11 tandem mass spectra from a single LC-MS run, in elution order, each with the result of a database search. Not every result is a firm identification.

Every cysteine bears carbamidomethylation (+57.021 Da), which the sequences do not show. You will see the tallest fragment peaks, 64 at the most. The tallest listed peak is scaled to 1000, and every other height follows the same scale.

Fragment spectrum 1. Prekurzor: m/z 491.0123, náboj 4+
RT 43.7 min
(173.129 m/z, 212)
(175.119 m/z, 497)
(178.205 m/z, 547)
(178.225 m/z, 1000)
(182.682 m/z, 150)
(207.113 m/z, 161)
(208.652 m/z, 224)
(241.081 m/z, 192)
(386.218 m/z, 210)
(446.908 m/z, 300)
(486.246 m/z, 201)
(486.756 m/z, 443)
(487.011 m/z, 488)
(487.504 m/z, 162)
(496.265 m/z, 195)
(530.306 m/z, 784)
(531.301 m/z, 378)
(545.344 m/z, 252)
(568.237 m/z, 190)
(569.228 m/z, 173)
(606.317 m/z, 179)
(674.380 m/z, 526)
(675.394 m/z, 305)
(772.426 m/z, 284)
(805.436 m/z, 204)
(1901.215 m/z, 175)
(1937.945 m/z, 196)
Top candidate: K[GG]EAYVHKSVMEELKR (60%); KEAYVHK[GG]SVMEELKR (30%)
Same sequence; the site is what is uncertain.
Identified fragments, taking the likeliest candidate:
  674.380 y5
  175.119 y1
  487.011 parent-NH3^4+ isotope
  486.756 parent-NH3^4+
  545.344 y4
  208.652 y3^2+
  805.436 y6
  496.265 y8^2+

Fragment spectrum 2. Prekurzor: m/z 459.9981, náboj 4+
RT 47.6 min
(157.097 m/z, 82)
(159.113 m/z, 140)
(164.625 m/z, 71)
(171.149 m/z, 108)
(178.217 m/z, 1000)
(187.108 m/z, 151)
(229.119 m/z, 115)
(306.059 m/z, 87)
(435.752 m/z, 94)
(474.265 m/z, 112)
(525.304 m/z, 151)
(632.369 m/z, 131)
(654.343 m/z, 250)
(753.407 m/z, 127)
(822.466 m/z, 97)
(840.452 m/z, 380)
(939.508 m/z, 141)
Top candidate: SPGTK[GG]DVVVSVEYSKK (90%)
PTMs: a diglycine remnant of ubiquitin on K5
Identified fragments:
  840.452 y7
  654.343 y5
  525.304 y4
  939.508 y8
  753.407 y6
  157.097 a2

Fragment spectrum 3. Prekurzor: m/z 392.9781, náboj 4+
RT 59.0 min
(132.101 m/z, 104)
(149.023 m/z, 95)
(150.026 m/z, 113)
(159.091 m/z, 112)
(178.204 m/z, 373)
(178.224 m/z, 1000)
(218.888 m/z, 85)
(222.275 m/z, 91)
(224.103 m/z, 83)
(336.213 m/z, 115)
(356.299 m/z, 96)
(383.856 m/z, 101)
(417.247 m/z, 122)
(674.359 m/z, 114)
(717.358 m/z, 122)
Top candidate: K[GG]KSGALPVAWLER (35%); KK[GG]SGALPVAWLER (20%)
Same sequence; the site is what is uncertain.
Identified fragments, taking the likeliest candidate:
  417.247 y3
  674.359 y5
  159.091 imm(W)

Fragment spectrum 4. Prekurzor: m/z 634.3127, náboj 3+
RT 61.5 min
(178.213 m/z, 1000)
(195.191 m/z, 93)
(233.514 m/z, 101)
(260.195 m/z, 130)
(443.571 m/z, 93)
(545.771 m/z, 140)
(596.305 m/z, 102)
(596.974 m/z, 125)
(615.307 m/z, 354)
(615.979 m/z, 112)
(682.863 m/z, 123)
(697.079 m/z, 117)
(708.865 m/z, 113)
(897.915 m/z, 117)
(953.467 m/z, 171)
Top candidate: [Gln->pyro-Glu]-QMK[GG]NIVHNYSEAEIK (90%)
PTMs: cyclisation to pyroglutamate on the N-terminus and a diglycine remnant of ubiquitin on K3
Identified fragments:
  953.467 y8
  545.771 y9^2+
  260.195 y2
  708.865 y12^2+

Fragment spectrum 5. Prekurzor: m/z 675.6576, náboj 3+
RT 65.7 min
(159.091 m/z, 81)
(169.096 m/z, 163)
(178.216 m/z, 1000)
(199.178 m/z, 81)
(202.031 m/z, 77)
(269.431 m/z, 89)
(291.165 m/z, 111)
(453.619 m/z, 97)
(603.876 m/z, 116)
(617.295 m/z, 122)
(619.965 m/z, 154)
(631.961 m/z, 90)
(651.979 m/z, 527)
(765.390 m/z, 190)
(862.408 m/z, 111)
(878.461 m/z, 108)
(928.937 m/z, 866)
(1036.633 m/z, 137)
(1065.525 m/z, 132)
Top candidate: APPCEYKDWLTK[GG]MSGK (85%)
PTMs: a diglycine remnant of ubiquitin on K12
Identified fragments:
  928.937 y14^2+
  651.979 y15^3+
  765.390 y6
  169.096 b2
  291.165 y3
  159.091 imm(W)

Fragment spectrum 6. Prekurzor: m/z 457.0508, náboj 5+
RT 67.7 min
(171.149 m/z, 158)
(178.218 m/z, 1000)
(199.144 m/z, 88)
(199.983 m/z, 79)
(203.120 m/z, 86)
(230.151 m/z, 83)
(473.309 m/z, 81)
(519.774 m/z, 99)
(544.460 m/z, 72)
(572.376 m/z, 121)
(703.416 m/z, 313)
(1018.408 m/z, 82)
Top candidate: EYK[GG]IDEKNFVVVMVTKPK (30%); EYKIDEK[GG]NFVVVMVTKPK (30%)
Same sequence; the site is what is uncertain.
Identified fragments, taking the likeliest candidate:
  703.416 y6
  572.376 y5
  473.309 y4

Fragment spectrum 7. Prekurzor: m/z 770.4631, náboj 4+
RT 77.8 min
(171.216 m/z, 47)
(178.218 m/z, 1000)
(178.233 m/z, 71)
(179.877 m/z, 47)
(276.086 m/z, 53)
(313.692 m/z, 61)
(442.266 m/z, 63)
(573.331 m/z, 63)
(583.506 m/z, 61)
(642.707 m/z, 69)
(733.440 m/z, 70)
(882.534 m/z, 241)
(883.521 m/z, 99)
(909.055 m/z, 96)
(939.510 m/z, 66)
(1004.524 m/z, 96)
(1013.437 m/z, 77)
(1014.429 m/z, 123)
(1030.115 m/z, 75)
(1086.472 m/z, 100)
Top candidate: IKGPNAVQLVK[GG]TTPLKPSPLPVIPDTIK (30%); IK[GG]GPNAVQLVKTTPLKPSPLPVIPDTIK (20%); IKGPNAVQLVKTTPLK[GG]PSPLPVIPDTIK (10%)
Same sequence; the site is what is uncertain.
Identified fragments, taking the likeliest candidate:
  882.534 y8
  909.055 y17^2+
  1030.115 y18^2+
  573.331 y5

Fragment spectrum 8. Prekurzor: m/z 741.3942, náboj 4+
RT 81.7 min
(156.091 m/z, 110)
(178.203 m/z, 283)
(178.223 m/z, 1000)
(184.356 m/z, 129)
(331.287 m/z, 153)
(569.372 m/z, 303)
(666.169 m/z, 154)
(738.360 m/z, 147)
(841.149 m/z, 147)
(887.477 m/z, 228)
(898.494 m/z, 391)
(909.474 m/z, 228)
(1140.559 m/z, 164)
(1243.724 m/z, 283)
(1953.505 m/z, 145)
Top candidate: RLSVLVDDYQMDFHPSPVVLK[GG]VYK (50%); RLSVLVDDYQMDFHPSPVVLKVYK[GG] (10%)
Same sequence; the site is what is uncertain.
Identified fragments, taking the likeliest candidate:
  898.494 b8
  569.372 b5
  1243.724 y10
  887.477 y14^2+

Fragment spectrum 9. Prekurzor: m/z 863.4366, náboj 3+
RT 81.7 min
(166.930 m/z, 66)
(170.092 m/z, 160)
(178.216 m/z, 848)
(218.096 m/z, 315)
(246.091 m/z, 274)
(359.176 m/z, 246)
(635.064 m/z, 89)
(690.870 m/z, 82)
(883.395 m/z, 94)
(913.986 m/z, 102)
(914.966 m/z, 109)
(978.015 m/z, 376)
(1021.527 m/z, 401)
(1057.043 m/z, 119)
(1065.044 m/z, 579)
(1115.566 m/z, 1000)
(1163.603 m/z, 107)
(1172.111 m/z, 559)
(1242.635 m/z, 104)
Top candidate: NMLTSSGASFTYVK[GG]EIEVWRR (90%)
PTMs: a diglycine remnant of ubiquitin on K14
Identified fragments:
  1115.566 y18^2+
  1065.044 y17^2+
  1172.111 y19^2+
  1021.527 y16^2+
  978.015 y15^2+
  218.096 a2
  246.091 b2
  359.176 b3
  1163.603 y19-NH3^2+
  913.986 y13^2+

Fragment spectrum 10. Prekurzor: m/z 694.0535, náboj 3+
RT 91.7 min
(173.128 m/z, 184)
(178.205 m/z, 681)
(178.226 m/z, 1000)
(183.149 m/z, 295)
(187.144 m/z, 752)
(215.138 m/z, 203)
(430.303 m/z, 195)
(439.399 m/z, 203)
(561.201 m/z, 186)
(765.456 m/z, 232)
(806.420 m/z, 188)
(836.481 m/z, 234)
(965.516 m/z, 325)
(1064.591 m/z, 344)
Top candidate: TLGAGAFGK[GG]VVEATAYGLIK (90%)
PTMs: a diglycine remnant of ubiquitin on K9
Identified fragments:
  187.144 y3^2+
  1064.591 y10
  965.516 y9
  836.481 y8
  765.456 y7
  215.138 b2
  430.303 y4

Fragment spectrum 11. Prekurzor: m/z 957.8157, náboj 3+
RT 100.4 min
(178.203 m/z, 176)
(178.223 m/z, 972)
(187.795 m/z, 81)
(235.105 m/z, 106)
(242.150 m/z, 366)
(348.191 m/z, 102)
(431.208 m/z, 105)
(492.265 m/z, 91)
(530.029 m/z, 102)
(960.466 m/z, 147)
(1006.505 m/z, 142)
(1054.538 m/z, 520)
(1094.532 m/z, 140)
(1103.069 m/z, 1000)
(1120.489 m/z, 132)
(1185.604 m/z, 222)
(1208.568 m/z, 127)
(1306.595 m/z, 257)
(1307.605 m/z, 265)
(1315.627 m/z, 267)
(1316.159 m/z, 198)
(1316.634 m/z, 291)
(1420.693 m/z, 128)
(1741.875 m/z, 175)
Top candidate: LQFDYPPPATPHCTAFWLLVDLNR (60%)
Identified fragments:
  1103.069 y19^2+
  1054.538 y18^2+
  242.150 b2
  1315.627 y22^2+
  1741.875 y14

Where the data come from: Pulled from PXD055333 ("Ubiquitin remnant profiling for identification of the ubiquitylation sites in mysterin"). In terms of species, the sample is from Homo sapiens. For digestion, trypsin was used. Instrument and fragmentation method: Orbitrap Fusion Lumos, HCD.